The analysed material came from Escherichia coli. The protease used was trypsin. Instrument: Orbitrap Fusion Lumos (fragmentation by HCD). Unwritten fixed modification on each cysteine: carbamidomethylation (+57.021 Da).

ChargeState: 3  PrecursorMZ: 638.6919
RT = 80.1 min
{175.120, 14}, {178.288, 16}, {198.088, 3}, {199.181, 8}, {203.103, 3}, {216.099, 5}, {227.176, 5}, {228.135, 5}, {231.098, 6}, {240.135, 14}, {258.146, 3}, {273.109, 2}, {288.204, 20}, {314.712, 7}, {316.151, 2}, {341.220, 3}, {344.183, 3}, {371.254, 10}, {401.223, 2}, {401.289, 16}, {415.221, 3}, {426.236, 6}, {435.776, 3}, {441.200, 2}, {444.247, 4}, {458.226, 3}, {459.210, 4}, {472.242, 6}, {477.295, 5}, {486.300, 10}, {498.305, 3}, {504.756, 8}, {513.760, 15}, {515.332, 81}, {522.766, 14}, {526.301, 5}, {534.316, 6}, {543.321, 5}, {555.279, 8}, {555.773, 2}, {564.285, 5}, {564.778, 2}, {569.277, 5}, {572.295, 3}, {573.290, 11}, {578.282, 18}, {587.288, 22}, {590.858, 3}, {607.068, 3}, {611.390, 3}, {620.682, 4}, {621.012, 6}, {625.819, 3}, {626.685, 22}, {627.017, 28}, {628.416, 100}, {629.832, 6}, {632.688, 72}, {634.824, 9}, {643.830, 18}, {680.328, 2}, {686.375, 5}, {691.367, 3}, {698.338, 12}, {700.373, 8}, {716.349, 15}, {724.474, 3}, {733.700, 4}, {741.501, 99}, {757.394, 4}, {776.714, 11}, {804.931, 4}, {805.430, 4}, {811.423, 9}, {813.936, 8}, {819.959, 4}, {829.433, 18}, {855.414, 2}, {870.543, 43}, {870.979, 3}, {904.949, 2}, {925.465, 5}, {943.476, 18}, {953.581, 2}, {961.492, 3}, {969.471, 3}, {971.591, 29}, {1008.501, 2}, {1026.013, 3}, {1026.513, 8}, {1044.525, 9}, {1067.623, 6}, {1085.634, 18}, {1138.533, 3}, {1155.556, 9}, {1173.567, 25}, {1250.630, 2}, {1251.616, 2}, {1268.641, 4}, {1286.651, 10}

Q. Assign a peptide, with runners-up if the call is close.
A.
  EKSVEE(+14.02)LNTELLNLLR - 0.90

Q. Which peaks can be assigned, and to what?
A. y1 175.120; y2 288.204; y3 401.289; y4 515.332; y5 628.416; y5 2+ 314.712; y6 741.501; y6 2+ 371.254; y7 870.543; y7 2+ 435.776; y8 971.591; y8 2+ 486.300; y9 1085.634; y9 2+ 543.321; b2 258.146; b4 444.247; b5 573.290; b6 716.349; b7 829.433; b7 2+ 415.221; b8 943.476; b8 2+ 472.242; b9 1044.525; b9 2+ 522.766; b10 1173.567; b10 2+ 587.288; b11 1286.651; b11 2+ 643.830; b12 2+ 700.373; b13 2+ 757.394; b14 2+ 813.936; y4-NH3 498.305; y5-NH3 611.390; y6-NH3 724.474; y8-H2O 953.581; y8-H2O 2+ 477.295; y9-H2O 1067.623; y9-H2O 2+ 534.316; y10-H2O 2+ 590.858; y14-H2O 2+ 819.959; b2-H2O 240.135; b4-H2O 426.236; b5-H2O 555.279; b6-H2O 698.338; b7-H2O 811.423; b8-H2O 925.465; b9-H2O 1026.513; b9-H2O 2+ 513.760; b10-H2O 1155.556; b10-H2O 2+ 578.282; b11-H2O 1268.641; b11-H2O 2+ 634.824; b12-H2O 2+ 691.367; b14-H2O 2+ 804.931; b14-NH3 2+ 805.430; precursor-H2O 3+ 632.688; int. NT-H2O 198.088; int. LL-CO 199.181; int. TE-CO 203.103; int. NT 216.099; int. LL 227.176; int. LN 228.135; int. TE 231.098; int. EE(+14.02) 273.109; int. SVE 316.151; int. LLN 341.220; int. TEL 344.183; int. LNTE 458.226; int. SVEE(+14.02) 459.210

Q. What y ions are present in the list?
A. y1, y2, y3, y4, y5, y6, y7, y8 and y9.

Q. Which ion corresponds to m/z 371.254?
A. The annotation at m/z 371.254 is y6 2+, which stands for the last 6 residues (LLNLLR), charge 2+.